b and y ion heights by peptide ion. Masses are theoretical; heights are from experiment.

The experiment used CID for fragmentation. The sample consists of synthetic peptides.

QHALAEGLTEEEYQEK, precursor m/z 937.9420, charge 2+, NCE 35
[276.16, 2] <y2+>
[337.16, 4] <b3+>
[404.21, 11] <y3+>
[450.25, 5] <b4+>
[461.24, 1] <b9++>
[521.28, 6] <b5+>
[525.76, 1] <b10++>
[528.23, 1] <y8++>
[567.28, 33] <y4+>
[584.77, 1] <y9++>
[590.29, 2] <b11++>
[613.28, 2] <y10++>
[650.33, 14] <b6+>
[677.80, 2] <y11++>
[696.32, 26] <y5+>
[707.35, 4] <b7+>
[713.32, 1] <y12++>
[736.34, 2] <b13++>
[769.86, 1] <y13++>
[800.37, 3] <b14++>
[805.38, 8] <y14++>
[820.43, 26] <b8+>
[825.36, 33] <y6+>
[864.89, 22] <b15++>
[873.91, 44] <y15++>
[921.48, 23] <b9+>
[954.41, 39] <y7+>
[1050.52, 6] <b10+>
[1055.45, 84] <y8+>
[1168.54, 11] <y9+>
[1179.56, 6] <b11+>
[1225.56, 100] <y10+>
[1308.61, 11] <b12+>
[1354.60, 84] <y11+>
[1425.64, 71] <y12+>
[1471.67, 8] <b13+>
[1538.72, 31] <y13+>
[1599.73, 4] <b14+>
[1609.76, 49] <y14+>
[1728.77, 3] <b15+>

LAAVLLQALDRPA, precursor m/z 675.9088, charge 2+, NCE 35
[187.11, 1] <y2+>
[256.17, 2] <b3+>
[343.21, 9] <y3+>
[355.23, 3] <b4+>
[442.25, 1] <y8++>
[458.24, 22] <y4+>
[468.32, 5] <b5+>
[498.80, 1] <y9++>
[548.33, 1] <y10++>
[571.32, 10] <y5+>
[581.40, 8] <b6+>
[582.86, 51] <b11++>
[631.39, 4] <b12++>
[642.36, 10] <y6+>
[709.46, 6] <b7+>
[770.42, 8] <y7+>
[780.50, 9] <b8+>
[883.50, 8] <y8+>
[893.58, 20] <b9+>
[996.58, 5] <y9+>
[1008.61, 14] <b10+>
[1095.65, 1] <y10+>
[1164.71, 100] <b11+>
[1166.69, 3] <y11+>
[1237.73, 1] <y12+>

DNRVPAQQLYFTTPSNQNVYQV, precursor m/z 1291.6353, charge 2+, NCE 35
[386.18, 2] <b3+>
[409.21, 1] <y3+>
[485.25, 7] <b4+>
[508.28, 1] <y4+>
[582.30, 1] <b5+>
[622.32, 1] <y5+>
[653.34, 3] <b6+>
[717.36, 1] <b12++>
[750.38, 1] <y6+>
[781.40, 3] <b7+>
[816.41, 1] <b14++>
[864.42, 1] <y7+>
[909.45, 6] <b8+>
[951.45, 2] <y8+>
[1022.54, 19] <b9+>
[1038.00, 1] <b18++>
[1048.51, 100] <y9+>
[1087.53, 12] <b19++>
[1149.55, 32] <y10+>
[1169.07, 8] <b20++>
[1177.10, 4] <y20++>
[1185.60, 44] <b10+>
[1233.10, 25] <b21++>
[1234.12, 9] <y21++>
[1250.60, 18] <y11+>
[1332.67, 29] <b11+>
[1397.67, 19] <y12+>
[1433.72, 34] <b12+>
[1534.76, 90] <b13+>
[1560.73, 10] <y13+>
[1631.82, 1] <b14+>
[1673.82, 2] <y14+>
[1718.85, 2] <b15+>
[1801.88, 3] <y15+>
[1832.89, 3] <b16+>
[1929.93, 1] <y16+>
[1960.95, 3] <b17+>

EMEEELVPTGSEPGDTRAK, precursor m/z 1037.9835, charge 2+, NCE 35
[374.25, 1] <y3+>
[390.13, 2] <b3+>
[475.30, 17] <y4+>
[509.25, 1] <y10++>
[519.18, 2] <b4+>
[590.33, 1] <y5+>
[608.30, 3] <y12++>
[647.35, 1] <y6+>
[648.22, 3] <b5+>
[657.84, 1] <y13++>
[714.38, 2] <y14++>
[744.40, 25] <y7+>
[761.30, 10] <b6+>
[778.90, 3] <y15++>
[843.42, 6] <y16++>
[860.37, 13] <b7+>
[873.44, 3] <y8+>
[907.94, 2] <y17++>
[929.41, 1] <b17++>
[957.42, 1] <b8+>
[960.47, 2] <y9+>
[964.93, 1] <b18++>
[973.46, 1] <y18++>
[1017.50, 4] <y10+>
[1058.47, 1] <b9+>
[1115.49, 1] <b10+>
[1118.54, 2] <y11+>
[1202.52, 1] <b11+>
[1215.60, 100] <y12+>
[1314.66, 10] <y13+>
[1331.57, 2] <b12+>
[1427.75, 3] <y14+>
[1428.62, 3] <b13+>
[1485.64, 1] <b14+>
[1556.79, 1] <y15+>
[1600.67, 2] <b15+>
[1685.83, 1] <y16+>
[1701.72, 1] <b16+>
[1814.88, 1] <y17+>
[1857.82, 1] <b17+>
[1928.85, 1] <b18+>

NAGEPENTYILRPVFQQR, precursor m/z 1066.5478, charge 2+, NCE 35
[303.18, 1] <y2+>
[372.15, 1] <b4+>
[431.24, 1] <y3+>
[469.20, 1] <b5+>
[578.30, 2] <y4+>
[578.85, 1] <y9++>
[598.25, 1] <b6+>
[660.38, 2] <y10++>
[677.37, 1] <y5+>
[710.91, 3] <y11++>
[712.29, 1] <b7+>
[728.36, 1] <b13++>
[767.93, 25] <y12++>
[774.43, 24] <y6+>
[813.34, 1] <b8+>
[832.45, 1] <y13++>
[851.43, 1] <b15++>
[880.98, 100] <y14++>
[915.46, 1] <b16++>
[930.53, 1] <y7+>
[945.50, 2] <y15++>
[974.01, 10] <y16++>
[976.40, 1] <b9+>
[979.49, 1] <b17++>
[1009.53, 5] <y17++>
[1043.61, 3] <y8+>
[1089.48, 1] <b10+>
[1156.69, 2] <y9+>
[1202.57, 1] <b11+>
[1319.76, 1] <y10+>
[1358.67, 8] <b12+>
[1420.81, 1] <y11+>
[1455.72, 1] <b13+>
[1534.85, 1] <y12+>
[1554.79, 1] <b14+>
[1663.89, 1] <y13+>
[1701.86, 3] <b15+>
[1760.94, 1] <y14+>
[1829.92, 1] <b16+>
[1957.98, 4] <b17+>

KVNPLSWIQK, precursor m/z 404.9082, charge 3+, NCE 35
[138.09, 1] <y2++>
[147.11, 4] <y1+>
[194.63, 1] <y3++>
[220.14, 3] <b4++>
[228.17, 1] <b2+>
[275.17, 4] <y2+>
[276.68, 66] <b5++>
[287.67, 7] <y4++>
[320.19, 20] <b6++>
[331.19, 13] <y5++>
[342.21, 20] <b3+>
[388.26, 12] <y3+>
[413.23, 1] <b7++>
[436.26, 2] <y7++>
[439.27, 50] <b4+>
[493.28, 1] <y8++>
[533.81, 7] <b9++>
[542.81, 3] <y9++>
[552.35, 8] <b5+>
[574.33, 11] <y4+>
[639.38, 3] <b6+>
[661.37, 100] <y5+>
[774.45, 1] <y6+>
[825.46, 1] <b7+>
[938.55, 1] <b8+>

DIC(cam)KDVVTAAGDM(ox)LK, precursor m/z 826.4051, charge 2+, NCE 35
[260.20, 6] <y2+>
[389.15, 39] <b3+>
[407.23, 18] <y3+>
[461.24, 6] <y9++>
[466.23, 3] <b8++>
[517.24, 15] <b4+>
[522.26, 6] <y4+>
[537.27, 3] <b10++>
[568.29, 7] <y11++>
[579.28, 52] <y5+>
[623.29, 19] <b12++>
[632.27, 75] <b5+>
[632.33, 75] <y12++>
[650.32, 52] <y6+>
[696.81, 26] <b13++>
[712.35, 91] <y13++>
[721.35, 55] <y7+>
[731.34, 58] <b6+>
[753.35, 34] <b14++>
[768.89, 58] <y14++>
[830.41, 5] <b7+>
[921.47, 100] <y9+>
[931.46, 26] <b8+>
[1002.49, 24] <b9+>
[1020.54, 55] <y10+>
[1073.53, 32] <b10+>
[1130.55, 6] <b11+>
[1135.57, 90] <y11+>
[1245.58, 30] <b12+>
[1263.66, 34] <y12+>
[1392.61, 13] <b13+>
[1423.69, 1] <y13+>
[1505.70, 28] <b14+>

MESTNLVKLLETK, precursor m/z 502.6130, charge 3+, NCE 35
[147.11, 1] <y1+>
[189.11, 1] <y3++>
[248.16, 12] <y2+>
[261.09, 13] <b2+>
[302.19, 1] <y5++>
[348.12, 1] <b3+>
[366.24, 1] <y6++>
[377.20, 1] <y3+>
[415.77, 1] <y7++>
[449.17, 1] <b4+>
[452.23, 1] <b8++>
[472.31, 1] <y8++>
[508.78, 1] <b9++>
[529.33, 2] <y9++>
[563.21, 1] <b5+>
[565.32, 1] <b10++>
[579.86, 3] <y10++>
[603.37, 2] <y5+>
[623.37, 92] <y11++>
[629.84, 2] <b11++>
[676.30, 1] <b6+>
[687.90, 100] <y12++>
[731.47, 3] <y6+>
[775.37, 2] <b7+>
[830.53, 1] <y7+>
[903.46, 1] <b8+>
[943.62, 1] <y8+>
[1016.54, 1] <b9+>
[1057.66, 1] <y9+>
[1129.63, 1] <b10+>

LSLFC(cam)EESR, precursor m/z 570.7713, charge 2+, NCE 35
[175.12, 1] <y1+>
[201.12, 8] <b2+>
[262.15, 12] <y2+>
[314.21, 6] <b3+>
[340.64, 2] <y5++>
[391.19, 9] <y3+>
[414.17, 8] <y6++>
[461.28, 10] <b4+>
[470.71, 58] <y7++>
[514.23, 11] <y8++>
[520.24, 22] <y4+>
[621.31, 4] <b5+>
[680.27, 89] <y5+>
[750.35, 2] <b6+>
[827.34, 100] <y6+>
[879.39, 6] <b7+>
[940.42, 45] <y7+>
[966.42, 1] <b8+>
[1027.45, 14] <y8+>

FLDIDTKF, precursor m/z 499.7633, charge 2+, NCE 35
[166.09, 30] <y1+>
[255.63, 1] <y4++>
[261.16, 35] <b2+>
[294.18, 6] <y2+>
[312.17, 1] <y5++>
[369.69, 3] <y6++>
[376.19, 20] <b3+>
[395.23, 19] <y3+>
[417.22, 46] <b7++>
[426.23, 29] <y7++>
[489.27, 11] <b4+>
[510.26, 13] <y4+>
[604.30, 11] <b5+>
[623.34, 12] <y5+>
[705.35, 9] <b6+>
[738.37, 100] <y6+>
[833.44, 36] <b7+>
[851.45, 7] <y7+>

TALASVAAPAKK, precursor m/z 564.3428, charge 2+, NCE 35
[173.09, 7] <b2+>
[275.21, 3] <y2+>
[286.18, 19] <b3+>
[293.19, 1] <y6++>
[346.24, 1] <y3+>
[357.21, 15] <b4+>
[386.24, 6] <y8++>
[421.76, 7] <y9++>
[443.30, 37] <y4+>
[444.25, 16] <b5+>
[478.30, 55] <y10++>
[491.29, 2] <b11++>
[513.82, 4] <y11++>
[514.33, 32] <y5+>
[543.31, 18] <b6+>
[585.37, 100] <y6+>
[614.35, 5] <b7+>
[684.44, 41] <y7+>
[685.39, 30] <b8+>
[771.47, 72] <y8+>
[782.44, 1] <b9+>
[842.51, 32] <y9+>
[853.48, 2] <b10+>
[955.59, 9] <y10+>
[981.57, 8] <b11+>

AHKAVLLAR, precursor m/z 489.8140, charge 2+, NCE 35
[175.12, 5] <y1+>
[209.10, 51] <b2+>
[236.67, 1] <y4++>
[246.16, 6] <y2+>
[254.16, 1] <b5++>
[337.20, 13] <b3+>
[359.24, 15] <y3+>
[367.24, 2] <b7++>
[385.77, 9] <y7++>
[402.76, 3] <b8++>
[408.24, 13] <b4+>
[454.30, 16] <y8++>
[472.32, 100] <y4+>
[507.30, 12] <b5+>
[571.39, 21] <y5+>
[620.39, 5] <b6+>
[642.43, 64] <y6+>
[733.47, 4] <b7+>
[770.52, 78] <y7+>
[804.51, 4] <b8+>
[907.58, 1] <y8+>

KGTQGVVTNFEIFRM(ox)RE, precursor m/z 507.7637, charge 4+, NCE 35
[148.06, 2] <y1+>
[186.12, 1] <b2+>
[203.10, 1] <y4+++>
[208.12, 1] <b4++>
[226.10, 1] <y3++>
[236.63, 1] <b5++>
[252.13, 1] <y5+++>
[286.16, 4] <b6++>
[287.17, 1] <b3+>
[304.15, 1] <y4++>
[304.16, 1] <y2+>
[335.70, 2] <b7++>
[381.86, 1] <y8+++>
[386.22, 3] <b8++>
[415.23, 1] <b4+>
[419.87, 1] <y9+++>
[434.23, 6] <y6++>
[443.24, 2] <b9++>
[453.56, 7] <y10+++>
[472.25, 6] <b5+>
[486.58, 10] <y11+++>
[516.78, 1] <b10++>
[519.60, 1] <y12+++>
[526.62, 2] <b14+++>
[538.61, 1] <y13+++>
[571.32, 7] <b6+>
[572.28, 8] <y8++>
[575.63, 1] <b15+++>
[581.29, 2] <y14+++>
[581.30, 2] <b11++>
[607.30, 1] <y4+>
[627.66, 100] <b16+++>
[629.31, 8] <y9++>
[670.39, 3] <b7+>
[679.83, 21] <y10++>
[711.37, 1] <b13++>
[729.36, 26] <y11++>
[754.37, 1] <y5+>
[771.44, 1] <b8+>
[778.90, 1] <y12++>
[789.43, 1] <b14++>
[807.41, 1] <y13++>
[862.94, 1] <b15++>
[867.45, 1] <y6+>
[871.44, 1] <y14++>
[885.48, 1] <b9+>
[940.99, 1] <b16++>
[996.49, 1] <y7+>
[1143.56, 1] <y8+>